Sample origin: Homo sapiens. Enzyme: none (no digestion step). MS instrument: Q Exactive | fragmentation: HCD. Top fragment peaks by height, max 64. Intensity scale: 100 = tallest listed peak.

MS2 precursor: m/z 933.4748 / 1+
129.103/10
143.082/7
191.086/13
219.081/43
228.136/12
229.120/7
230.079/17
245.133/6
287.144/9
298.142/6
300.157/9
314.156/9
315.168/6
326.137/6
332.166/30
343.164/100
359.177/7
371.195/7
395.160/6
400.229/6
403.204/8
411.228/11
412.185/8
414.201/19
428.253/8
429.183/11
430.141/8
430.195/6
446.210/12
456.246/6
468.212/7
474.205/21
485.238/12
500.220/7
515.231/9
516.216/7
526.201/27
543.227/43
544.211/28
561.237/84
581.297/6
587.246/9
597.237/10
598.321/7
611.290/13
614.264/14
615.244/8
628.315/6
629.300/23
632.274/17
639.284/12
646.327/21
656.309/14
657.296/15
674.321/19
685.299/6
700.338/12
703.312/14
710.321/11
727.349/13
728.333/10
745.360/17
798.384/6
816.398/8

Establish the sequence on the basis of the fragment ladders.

The precursor has m/z 933.4748 and charge 1+, which gives a neutral mass of 932.468 Da.

We read the b series from the N-terminus, starting from a proton (1.007):
b2 219.081: +218.074 = a gap that fits A + M(+15.99), or M + S (order open)
b3 332.166: +113.085 = L/I
b4 446.210: +114.044 = N
b5 561.237: +115.027 = D
b6 674.321: +113.084 = L/I
b7 745.360: +71.039 = A
b8 816.398: +71.038 = A
From the last b ion to the whole peptide (MH+, less water): 99.07 = V

So far the sequence reads [218.074]LNDLAAV, with masses in place of the unread parts. L = Leu or Ile.

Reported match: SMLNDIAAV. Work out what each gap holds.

218.074 = SM (calculated 218.073)
Peptide mass: 932.464 Da (calculated).

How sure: 99%
Assigned peaks: 219.081 (b2) | 332.166 (b3) | 446.210 (b4) | 561.237 (b5) | 674.321 (b6) | 745.360 (b7) | 816.398 (b8) | 429.183 (b4-NH3) | 543.227 (b5-H2O) | 544.211 (b5-NH3) | 656.309 (b6-H2O) | 657.296 (b6-NH3) | 727.349 (b7-H2O) | 728.333 (b7-NH3) | 798.384 (b8-H2O) | 191.086 (a2) | 646.327 (a6) | 300.157 (int(DIA)) | 343.164 (int(LND)) | 359.177 (int(MLN)) | 371.195 (int(DIAA)) | 414.201 (int(NDIA)) | 456.246 (int(LNDI)) | 474.205 (int(MLND))